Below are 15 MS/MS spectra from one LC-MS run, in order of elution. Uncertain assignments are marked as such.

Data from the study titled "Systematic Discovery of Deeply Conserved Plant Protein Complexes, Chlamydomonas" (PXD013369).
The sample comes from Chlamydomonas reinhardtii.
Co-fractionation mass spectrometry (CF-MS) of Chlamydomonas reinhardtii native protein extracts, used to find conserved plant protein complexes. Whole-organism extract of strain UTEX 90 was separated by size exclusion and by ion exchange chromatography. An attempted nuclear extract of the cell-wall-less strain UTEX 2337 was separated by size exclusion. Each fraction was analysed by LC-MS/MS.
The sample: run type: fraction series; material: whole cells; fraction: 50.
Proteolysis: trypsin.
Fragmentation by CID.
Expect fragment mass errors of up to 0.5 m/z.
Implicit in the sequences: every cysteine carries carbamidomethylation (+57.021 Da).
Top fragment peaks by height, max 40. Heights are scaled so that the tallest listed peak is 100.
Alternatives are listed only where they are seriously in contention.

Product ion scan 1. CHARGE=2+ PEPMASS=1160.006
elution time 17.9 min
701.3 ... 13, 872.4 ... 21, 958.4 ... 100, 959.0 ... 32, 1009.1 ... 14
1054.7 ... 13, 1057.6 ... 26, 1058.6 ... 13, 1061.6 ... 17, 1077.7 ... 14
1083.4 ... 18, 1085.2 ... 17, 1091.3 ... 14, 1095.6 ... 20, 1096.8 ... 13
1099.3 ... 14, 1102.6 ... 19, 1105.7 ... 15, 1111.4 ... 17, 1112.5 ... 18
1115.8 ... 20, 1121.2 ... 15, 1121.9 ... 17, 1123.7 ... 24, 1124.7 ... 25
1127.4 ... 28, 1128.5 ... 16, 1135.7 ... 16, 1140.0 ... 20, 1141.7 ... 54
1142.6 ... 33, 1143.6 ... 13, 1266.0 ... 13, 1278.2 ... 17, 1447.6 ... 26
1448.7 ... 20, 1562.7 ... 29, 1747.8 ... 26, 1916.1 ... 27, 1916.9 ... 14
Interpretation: SGSATPAGGAGGGGGGYGQGGGPGGGGGSGR
Conf.: 90%
Formula: C90H139N35O38
Theoretical neutral mass: 2318.0020 Da
Neutral mass: 2317.997 Da
Ions assigned: y9 (701.3); y12 (872.4); y14 (1057.6); y19 (1448.7); y21 (1562.7); y24 (1747.8); y26++ (958.4); y27++ (1009.1); b19 (1447.6); y14 isotope (1058.6)

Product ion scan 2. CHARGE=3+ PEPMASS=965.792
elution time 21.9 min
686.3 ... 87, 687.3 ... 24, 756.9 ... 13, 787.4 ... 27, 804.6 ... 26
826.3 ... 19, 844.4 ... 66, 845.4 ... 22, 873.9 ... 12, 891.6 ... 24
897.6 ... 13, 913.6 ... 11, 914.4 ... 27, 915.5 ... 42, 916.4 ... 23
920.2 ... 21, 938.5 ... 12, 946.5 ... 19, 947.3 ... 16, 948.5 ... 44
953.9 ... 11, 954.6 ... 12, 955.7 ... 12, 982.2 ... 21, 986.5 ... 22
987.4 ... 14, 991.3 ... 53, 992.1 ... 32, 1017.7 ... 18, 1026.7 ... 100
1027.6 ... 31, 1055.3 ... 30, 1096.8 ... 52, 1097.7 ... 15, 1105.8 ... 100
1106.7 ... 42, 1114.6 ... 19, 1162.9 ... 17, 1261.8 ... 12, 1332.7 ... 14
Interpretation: RASDAAGPSTPGGGAAGGGSGAAGAAAGTPGSAAAGR
Conf.: 90%
Formula: C114H187N43O46
Theoretical neutral mass: 2894.3615 Da
Source protein: Importin N-terminal domain-containing protein (CHLRE_02g084650v5, A0A2K3E0S6)
Protein's organism: Chlamydomonas reinhardtii
Neutral mass: 2894.354 Da
Ions assigned: y8 (686.3); y9 (787.4); y10 (844.4); y11 (915.5); y12 (986.5); y14 (1114.6); y31++ (1162.9); b23++ (891.6); b24++ (920.2); b27++ (1026.7); b28++ (1055.3); b29++ (1105.8); b33++ (1261.8); b35++ (1332.7); b25-H2O++ (946.5); b10 or y25++ (914.4); y27++ or b26++ (991.3); y8 isotope (687.3); y10 isotope (845.4); y11 isotope (916.4); y12 isotope (987.4)

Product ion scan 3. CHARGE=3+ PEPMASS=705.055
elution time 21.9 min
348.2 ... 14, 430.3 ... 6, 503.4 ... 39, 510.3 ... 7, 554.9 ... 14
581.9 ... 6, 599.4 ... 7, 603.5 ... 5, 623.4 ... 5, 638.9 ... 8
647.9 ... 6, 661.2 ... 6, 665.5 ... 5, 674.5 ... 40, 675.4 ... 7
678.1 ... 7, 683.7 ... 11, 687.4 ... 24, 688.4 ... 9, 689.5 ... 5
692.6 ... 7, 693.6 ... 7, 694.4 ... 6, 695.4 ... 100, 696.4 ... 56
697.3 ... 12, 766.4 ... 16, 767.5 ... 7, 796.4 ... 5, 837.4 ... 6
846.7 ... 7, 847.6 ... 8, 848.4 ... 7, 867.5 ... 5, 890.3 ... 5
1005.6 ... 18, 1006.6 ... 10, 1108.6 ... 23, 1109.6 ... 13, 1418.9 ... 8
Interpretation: LQATGKPQAAAAPAAAPPAPASR
Conf.: 90%
Formula: C92H153N29O28
Theoretical neutral mass: 2112.1440 Da
Source protein: ZNF380 coiled-coil domain-containing protein (CHLRE_12g552500v5, A8IYK8)
Protein's organism: Chlamydomonas reinhardtii
Neutral mass: 2112.143 Da
Ions assigned: y4 (430.3); y7 (695.4); y7++ (348.2); y8 (766.4); y9 (837.4); y11 (1005.6); y11++ (503.4); b6 (599.4); b12 (1108.6); b12++ (554.9); b13++ (603.5); b14++ (638.9); b15++ (674.5); b16 (1418.9); b11-H2O++ (510.3); b15-H2O++ (665.5); a8 (796.4); a9 (867.5); y8 isotope (767.5); y11 isotope (1006.6); b12 isotope (1109.6)

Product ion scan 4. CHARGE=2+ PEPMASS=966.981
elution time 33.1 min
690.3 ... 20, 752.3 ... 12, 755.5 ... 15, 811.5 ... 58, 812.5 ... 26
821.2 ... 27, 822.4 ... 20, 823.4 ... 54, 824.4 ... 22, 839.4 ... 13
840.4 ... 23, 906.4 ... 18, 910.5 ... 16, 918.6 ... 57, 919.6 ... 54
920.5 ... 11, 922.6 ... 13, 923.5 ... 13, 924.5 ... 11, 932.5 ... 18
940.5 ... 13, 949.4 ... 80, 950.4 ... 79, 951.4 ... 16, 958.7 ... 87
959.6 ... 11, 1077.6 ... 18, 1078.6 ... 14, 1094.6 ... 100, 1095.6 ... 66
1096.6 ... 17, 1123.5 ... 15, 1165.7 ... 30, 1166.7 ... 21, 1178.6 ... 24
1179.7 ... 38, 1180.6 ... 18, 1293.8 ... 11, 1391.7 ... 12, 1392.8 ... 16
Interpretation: VDQQAGGVTGTAASAATAAASK
Conf.: 60%
Could also be: anything else - 40%
Neutral mass: 1931.947 Da
Ions assigned: y8 (690.3); y11 (919.6); y13 (1077.6); y14 (1178.6); y17 (1391.7); b8 (755.5); b9-NH3 (839.4); y11 isotope (920.5); y13 isotope (1078.6)

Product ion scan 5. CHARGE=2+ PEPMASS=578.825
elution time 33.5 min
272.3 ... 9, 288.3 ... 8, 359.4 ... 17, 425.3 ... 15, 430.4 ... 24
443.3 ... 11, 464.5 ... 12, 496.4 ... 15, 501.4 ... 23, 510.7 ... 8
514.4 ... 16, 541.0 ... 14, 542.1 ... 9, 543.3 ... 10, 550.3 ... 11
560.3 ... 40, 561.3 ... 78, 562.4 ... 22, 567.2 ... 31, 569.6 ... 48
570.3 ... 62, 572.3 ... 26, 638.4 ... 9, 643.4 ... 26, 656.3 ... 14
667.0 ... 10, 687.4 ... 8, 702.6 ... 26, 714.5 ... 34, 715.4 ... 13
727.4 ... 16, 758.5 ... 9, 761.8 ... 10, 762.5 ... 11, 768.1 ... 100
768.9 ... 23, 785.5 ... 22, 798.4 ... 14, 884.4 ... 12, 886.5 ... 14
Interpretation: AGAATAAAAAAALR
Conf.: 99%
Formula: C48H85N17O16
Theoretical neutral mass: 1155.6360 Da
Source protein: Peptidase S59 domain-containing protein (CHLRE_02g086887v5, A0A2K3E0Z7)
Protein's organism: Chlamydomonas reinhardtii
Neutral mass: 1155.635 Da
Ions assigned: y2 (288.3); y3 (359.4); y4 (430.4); y5 (501.4); y6 (572.3); y7 (643.4); y8 (714.5); y9 (785.5); y10 (886.5); y13++ (543.3); b6 (443.3); b7 (514.4); b9 (656.3); b10 (727.4); b11 (798.4); b6-H2O (425.3); b7-H2O (496.4); b8-H2O (567.2); b9-H2O (638.4); parent-H2O++ (570.3); y8 isotope (715.4)

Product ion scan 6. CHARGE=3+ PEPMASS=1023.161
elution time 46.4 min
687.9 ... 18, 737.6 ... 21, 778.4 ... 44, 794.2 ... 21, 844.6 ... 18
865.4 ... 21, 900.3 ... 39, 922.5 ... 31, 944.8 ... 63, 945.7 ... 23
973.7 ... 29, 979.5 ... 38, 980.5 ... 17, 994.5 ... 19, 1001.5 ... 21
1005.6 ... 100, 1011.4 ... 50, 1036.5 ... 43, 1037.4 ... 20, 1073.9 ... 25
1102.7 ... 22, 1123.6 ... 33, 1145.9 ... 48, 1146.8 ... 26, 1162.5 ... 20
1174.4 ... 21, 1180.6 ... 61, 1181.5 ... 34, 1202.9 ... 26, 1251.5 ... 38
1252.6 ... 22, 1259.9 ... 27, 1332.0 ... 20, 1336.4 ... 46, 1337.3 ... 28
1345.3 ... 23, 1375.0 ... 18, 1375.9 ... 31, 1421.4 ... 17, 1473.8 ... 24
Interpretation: AHAVPVEQSAAAELVLTEAGSGGGSGGGGGSSGSR
Conf.: 99%
Formula: C124H203N41O50
Theoretical neutral mass: 3066.4602 Da
Neutral mass: 3066.461 Da
Ions assigned: y10 (778.4); y11 (865.4); y12 (922.5); y13 (979.5); y14 (1036.5); y15 (1123.6); y16 (1180.6); y17 (1251.5); y31++ (1345.3); b14++ (687.9); b15 (1473.8); b15++ (737.6); b16++ (794.2); b17++ (844.6); b19++ (944.8); b23++ (1073.9); b25++ (1145.9); b26++ (1174.4); b27++ (1202.9); b29++ (1259.9); b31++ (1332.0); y16-H2O (1162.5); y33-H2O++ (1421.4); b18-H2O++ (900.3); y13 isotope (980.5); y14 isotope (1037.4); y16 isotope (1181.5); y17 isotope (1252.6)

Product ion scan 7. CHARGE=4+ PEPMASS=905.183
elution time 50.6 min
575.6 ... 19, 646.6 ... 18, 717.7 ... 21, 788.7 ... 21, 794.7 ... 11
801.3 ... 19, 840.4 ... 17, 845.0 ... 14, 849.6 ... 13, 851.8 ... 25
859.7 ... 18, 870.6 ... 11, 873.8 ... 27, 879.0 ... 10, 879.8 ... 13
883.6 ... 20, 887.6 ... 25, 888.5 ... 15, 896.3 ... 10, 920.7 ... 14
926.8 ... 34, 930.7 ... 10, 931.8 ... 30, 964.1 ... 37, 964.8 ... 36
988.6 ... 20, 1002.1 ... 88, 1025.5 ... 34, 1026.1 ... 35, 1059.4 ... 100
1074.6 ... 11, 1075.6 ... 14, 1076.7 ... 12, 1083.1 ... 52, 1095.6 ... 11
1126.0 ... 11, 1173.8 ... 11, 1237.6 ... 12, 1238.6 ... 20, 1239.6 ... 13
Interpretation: AGDEATALIEEHYDKLCTGEAAAEAAAAAAAGGTGKR
Conf.: 90%
Formula: C150H241N45O57S
Theoretical neutral mass: 3616.7064 Da
Source protein: THUMP domain-containing protein (CHLRE_14g629550v5, A0A2K3CYK3)
Protein's organism: Chlamydomonas reinhardtii
Neutral mass: 3616.703 Da
Ions assigned: y6 (575.6); y7 (646.6); y8 (717.7); y9 (788.7); y10 (859.7); y11 (930.7); y19++ (801.3); y20++ (851.8); y21++ (931.8); y26+++ (840.4); y29+++ (964.1); y31+++ (1025.5); y34+++ (1126.0); b22++ (1173.8)

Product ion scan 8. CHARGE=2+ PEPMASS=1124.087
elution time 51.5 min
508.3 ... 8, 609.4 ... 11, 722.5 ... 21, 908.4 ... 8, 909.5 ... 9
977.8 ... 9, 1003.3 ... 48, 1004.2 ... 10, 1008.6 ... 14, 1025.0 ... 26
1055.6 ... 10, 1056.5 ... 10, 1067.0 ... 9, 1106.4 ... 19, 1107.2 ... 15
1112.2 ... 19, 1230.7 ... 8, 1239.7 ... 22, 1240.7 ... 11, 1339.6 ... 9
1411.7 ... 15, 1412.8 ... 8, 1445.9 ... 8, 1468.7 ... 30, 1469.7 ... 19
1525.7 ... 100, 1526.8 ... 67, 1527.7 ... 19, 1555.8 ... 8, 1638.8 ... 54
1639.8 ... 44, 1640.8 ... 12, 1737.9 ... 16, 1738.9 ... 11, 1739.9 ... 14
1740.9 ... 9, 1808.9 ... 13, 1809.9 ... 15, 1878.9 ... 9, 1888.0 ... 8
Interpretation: NKPVAVIGGGDSAMEEALFLTK
Conf.: 99%
Formula: C99H163N25O32S
Theoretical neutral mass: 2246.1617 Da
Source protein: FAD/NAD(P)-binding domain-containing protein (CHLRE_02g098850v5, A8I208)
Protein's organism: Chlamydomonas reinhardtii
Neutral mass: 2246.159 Da
Ions assigned: y4 (508.3); y11 (1239.7); y13 (1411.7); y14 (1468.7); y15 (1525.7); y16 (1638.8); y17 (1737.9); y18 (1808.9); y20++ (1003.3); y21++ (1067.0); b6 (609.4); b7 (722.5); b11 (1008.6); b16 (1555.8); b18 (1739.9); y11 isotope (1240.7); y13 isotope (1412.8); y14 isotope (1469.7); y15 isotope (1526.8); y16 isotope (1639.8); y17 isotope (1738.9); b18 isotope (1740.9); y18 isotope (1809.9)

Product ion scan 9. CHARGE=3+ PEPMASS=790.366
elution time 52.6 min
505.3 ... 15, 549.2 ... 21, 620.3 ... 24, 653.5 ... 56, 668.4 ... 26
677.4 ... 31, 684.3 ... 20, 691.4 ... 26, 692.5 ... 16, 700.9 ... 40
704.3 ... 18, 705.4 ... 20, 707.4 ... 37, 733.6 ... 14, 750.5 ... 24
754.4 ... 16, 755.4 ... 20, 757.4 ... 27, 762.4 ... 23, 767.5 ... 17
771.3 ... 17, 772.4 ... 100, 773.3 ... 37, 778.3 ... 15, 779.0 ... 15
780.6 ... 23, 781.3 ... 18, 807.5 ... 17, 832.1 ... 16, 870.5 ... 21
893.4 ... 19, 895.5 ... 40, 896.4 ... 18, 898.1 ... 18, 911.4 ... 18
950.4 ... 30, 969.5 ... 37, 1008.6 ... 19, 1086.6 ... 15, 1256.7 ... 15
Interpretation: VVDSPCVLVTGEYGWSANMER
Conf.: 90%
Formula: C102H157N27O34S2
Theoretical neutral mass: 2368.0828 Da
Source protein: Histidine kinase/HSP90-like ATPase domain-containing protein (CHLRE_09g386750v5, A8J1U1)
Protein's organism: Chlamydomonas reinhardtii
Neutral mass: 2368.076 Da
Ions assigned: y4 (549.2); y5 (620.3); y6 (707.4); y7 (893.4); y8 (950.4); y12++ (700.9); y13++ (750.5); b7 (757.4); b8 (870.5); b9 (969.5); b12 (1256.7); b15++ (832.1); b17++ (911.4)

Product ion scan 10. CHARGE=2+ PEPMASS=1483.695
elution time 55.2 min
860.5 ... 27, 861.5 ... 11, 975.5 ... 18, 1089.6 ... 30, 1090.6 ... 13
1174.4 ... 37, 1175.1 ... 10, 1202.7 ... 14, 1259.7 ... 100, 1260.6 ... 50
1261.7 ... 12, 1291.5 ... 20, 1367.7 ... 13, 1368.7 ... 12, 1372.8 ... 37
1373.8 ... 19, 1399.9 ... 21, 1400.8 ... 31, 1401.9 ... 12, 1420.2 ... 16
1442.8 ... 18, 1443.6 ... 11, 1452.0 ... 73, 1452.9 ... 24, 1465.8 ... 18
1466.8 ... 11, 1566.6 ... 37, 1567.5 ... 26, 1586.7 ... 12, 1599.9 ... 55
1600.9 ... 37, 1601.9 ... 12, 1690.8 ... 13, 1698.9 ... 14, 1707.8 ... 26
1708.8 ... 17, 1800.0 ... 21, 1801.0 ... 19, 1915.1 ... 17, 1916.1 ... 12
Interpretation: SGAAVSM(ox)PGMM(ox)DTVLNLGLNDACAAGLAAR
Conf.: 45%
Could also be: SGAAVSM(ox)PGM(ox)MDTVLNLGLNDACAAGLAAR - 40%; anything else - 15%
Source protein: pyruvate, phosphate dikinase (CHLRE_17g734548v5, A0A2K3CR97)
Protein's organism: Chlamydomonas reinhardtii
Neutral mass: 2965.375 Da
Ions assigned (first sequence): y9 (860.5); y10 (975.5); y11 (1089.6); y12 (1202.7); y13 (1259.7); y14 (1372.8); y16 (1599.9); y17 (1698.9); y18 (1800.0); y19 (1915.1); y23++ (1174.4); y25++ (1291.5); b14 (1367.7); b17 (1707.8); b17-NH3 (1690.8); y9 isotope (861.5); y11 isotope (1090.6); y13 isotope (1260.6); b14 isotope (1368.7); y14 isotope (1373.8); y16 isotope (1600.9); b17 isotope (1708.8); y18 isotope (1801.0); y19 isotope (1916.1)

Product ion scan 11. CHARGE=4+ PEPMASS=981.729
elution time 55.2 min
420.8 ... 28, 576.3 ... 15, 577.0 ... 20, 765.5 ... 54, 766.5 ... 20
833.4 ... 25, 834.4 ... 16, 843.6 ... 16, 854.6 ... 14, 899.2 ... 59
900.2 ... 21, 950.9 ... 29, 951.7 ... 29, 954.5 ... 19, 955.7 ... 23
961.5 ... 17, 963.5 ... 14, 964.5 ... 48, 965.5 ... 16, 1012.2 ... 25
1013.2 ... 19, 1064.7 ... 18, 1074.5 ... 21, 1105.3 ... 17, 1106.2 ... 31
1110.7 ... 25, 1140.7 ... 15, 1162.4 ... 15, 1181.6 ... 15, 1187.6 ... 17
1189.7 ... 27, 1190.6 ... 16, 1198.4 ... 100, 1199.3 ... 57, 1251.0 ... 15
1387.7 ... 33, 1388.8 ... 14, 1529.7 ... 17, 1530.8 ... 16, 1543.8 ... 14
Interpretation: RITRPTDVPDSGLLCDLLWADPDKDIQGWGENDR
Conf.: 90%
Formula: C169H263N49O57S
Theoretical neutral mass: 3922.8908 Da
Source protein: Serine/threonine-protein phosphatase (CHLRE_06g292550v5, Q9XGU3)
Protein's organism: Chlamydomonas reinhardtii
Neutral mass: 3922.887 Da
Ions assigned: y7 (833.4); y8 (961.5); y9 (1074.5); y13 (1529.7); y13++ (765.5); y16++ (951.7); y18++ (1064.7); y25+++ (963.5); b7++ (420.8); b10++ (576.3); b16++ (899.2); b17++ (955.7); b18++ (1012.2); b19++ (1105.3); b20++ (1140.7); b21++ (1198.4); y7 isotope (834.4); y13 isotope (1530.8)

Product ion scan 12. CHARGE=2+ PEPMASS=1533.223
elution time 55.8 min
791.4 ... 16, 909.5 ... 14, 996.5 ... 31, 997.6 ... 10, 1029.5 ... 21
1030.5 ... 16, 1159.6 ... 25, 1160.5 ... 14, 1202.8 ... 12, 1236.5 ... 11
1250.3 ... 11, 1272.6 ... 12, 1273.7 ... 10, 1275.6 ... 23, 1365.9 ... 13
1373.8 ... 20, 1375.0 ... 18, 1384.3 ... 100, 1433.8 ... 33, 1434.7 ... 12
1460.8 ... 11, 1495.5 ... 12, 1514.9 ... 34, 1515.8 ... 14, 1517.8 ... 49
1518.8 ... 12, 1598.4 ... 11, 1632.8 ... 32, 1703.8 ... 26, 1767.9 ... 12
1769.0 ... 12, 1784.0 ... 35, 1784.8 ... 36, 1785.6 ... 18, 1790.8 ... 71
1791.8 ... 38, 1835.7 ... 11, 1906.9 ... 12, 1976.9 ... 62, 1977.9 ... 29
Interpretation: AQVPYCVSLAWSADGSTLYSGYTDGQIR
Conf.: 90%
Formula: C135H201N35O45S
Theoretical neutral mass: 3064.4237 Da
Neutral mass: 3064.431 Da
Ions assigned: y8 (909.5); y9 (996.5); y10 (1159.6); y11 (1272.6); y12 (1373.8); y13 (1460.8); y14 (1517.8); y15 (1632.8); y16 (1703.8); y17 (1790.8); y18 (1976.9); y25++ (1384.3); b11 (1275.6); b13 (1433.8); b18 (1906.9); y9 isotope (997.6); y10 isotope (1160.5); y11 isotope (1273.7); y12 isotope (1375.0); b13 isotope (1434.7); y14 isotope (1518.8); y17 isotope (1791.8); y18 isotope (1977.9)

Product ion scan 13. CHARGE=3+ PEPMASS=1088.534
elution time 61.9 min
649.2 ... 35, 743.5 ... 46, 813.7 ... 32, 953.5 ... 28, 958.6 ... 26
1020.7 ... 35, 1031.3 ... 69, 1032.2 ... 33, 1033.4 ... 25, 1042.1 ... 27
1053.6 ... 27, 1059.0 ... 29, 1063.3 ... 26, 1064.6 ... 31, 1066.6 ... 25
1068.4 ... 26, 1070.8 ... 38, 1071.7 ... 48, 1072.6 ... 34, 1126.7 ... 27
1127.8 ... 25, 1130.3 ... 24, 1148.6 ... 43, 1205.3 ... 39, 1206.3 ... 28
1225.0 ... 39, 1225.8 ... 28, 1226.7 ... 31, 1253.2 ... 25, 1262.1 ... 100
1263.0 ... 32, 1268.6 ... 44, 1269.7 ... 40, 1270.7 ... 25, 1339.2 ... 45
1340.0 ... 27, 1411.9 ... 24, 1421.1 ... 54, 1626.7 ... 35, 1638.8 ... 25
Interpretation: ATMLRPDIEVVAINDPFIDAEYMAYMFK
Conf.: 60%
Could also be: anything else - 40%
Neutral mass: 3262.580 Da
Ions assigned: y7 (953.5); y10 (1268.6); y13++ (813.7); y26+++ (1031.3); b10 (1126.7); b12++ (649.2); b15 (1638.8); b10 isotope (1127.8); y10 isotope (1269.7)

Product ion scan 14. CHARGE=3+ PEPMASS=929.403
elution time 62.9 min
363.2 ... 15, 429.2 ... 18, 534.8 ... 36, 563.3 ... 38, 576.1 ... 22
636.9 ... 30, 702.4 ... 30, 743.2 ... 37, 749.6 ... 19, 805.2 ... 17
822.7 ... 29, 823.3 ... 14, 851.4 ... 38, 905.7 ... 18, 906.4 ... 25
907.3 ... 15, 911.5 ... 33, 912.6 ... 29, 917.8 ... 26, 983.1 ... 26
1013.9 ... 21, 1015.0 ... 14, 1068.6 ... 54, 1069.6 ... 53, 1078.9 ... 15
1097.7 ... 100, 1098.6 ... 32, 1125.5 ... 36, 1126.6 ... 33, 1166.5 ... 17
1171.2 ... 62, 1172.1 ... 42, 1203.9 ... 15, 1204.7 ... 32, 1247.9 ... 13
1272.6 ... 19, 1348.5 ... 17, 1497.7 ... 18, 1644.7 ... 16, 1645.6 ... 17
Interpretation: QMGEFGGDTPYSIMFGPDICGYSTR
Conf.: 90%
Formula: C121H176N30O40S3
Theoretical neutral mass: 2785.1822 Da
Source protein: Calreticulin (Q9STD3)
Protein's organism: Chlamydomonas reinhardtii
Neutral mass: 2785.187 Da
Ions assigned: y3 (363.2); y6 (743.2); y9 (1068.6); y9++ (534.8); y10 (1125.5); y10++ (563.3); y11 (1272.6); y11++ (636.9); y12++ (702.4); y17++ (983.1); y20++ (1097.7); y21++ (1171.2); b5-NH3 (576.1); b8-NH3 (805.2); b9-NH3 (906.4); b11-NH3 (1166.5); b14-NH3 (1497.7); b15-NH3 (1644.7); b4-NH3 or y7++ (429.2); b19-H2O++ or b19-NH3++ (1013.9); b9-NH3 isotope (907.3); b15-NH3 isotope (1645.6)

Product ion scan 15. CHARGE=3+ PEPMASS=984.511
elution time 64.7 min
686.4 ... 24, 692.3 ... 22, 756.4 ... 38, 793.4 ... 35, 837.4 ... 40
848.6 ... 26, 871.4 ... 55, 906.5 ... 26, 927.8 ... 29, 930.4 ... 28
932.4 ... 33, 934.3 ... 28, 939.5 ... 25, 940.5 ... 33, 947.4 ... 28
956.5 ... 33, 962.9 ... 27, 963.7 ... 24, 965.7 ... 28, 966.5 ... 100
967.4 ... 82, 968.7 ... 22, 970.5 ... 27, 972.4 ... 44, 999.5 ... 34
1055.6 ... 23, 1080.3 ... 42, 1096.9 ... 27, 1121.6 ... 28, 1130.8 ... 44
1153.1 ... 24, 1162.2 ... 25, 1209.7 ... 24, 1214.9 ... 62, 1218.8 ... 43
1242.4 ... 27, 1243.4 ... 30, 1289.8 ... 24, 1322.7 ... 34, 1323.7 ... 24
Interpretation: SDAAGGGGGGAGALPLLPVDAEVLLTWMVEK
Conf.: 90%
Formula: C131H211N33O42S
Theoretical neutral mass: 2950.5110 Da
Source protein: 1-phosphatidylinositol 4-kinase (CHLRE_05g245550v5, A0A2K3DS70)
Protein's organism: Chlamydomonas reinhardtii
Neutral mass: 2950.511 Da
Ions assigned: y5 (692.3); y6 (793.4); y7 (906.5); y24++ (1218.8); b14 (999.5); b16 (1209.7); b17 (1322.7); b25++ (1080.3); b26++ (1130.8); b26-H2O++ (1121.6); b27-H2O++ (1214.9); b17 isotope (1323.7)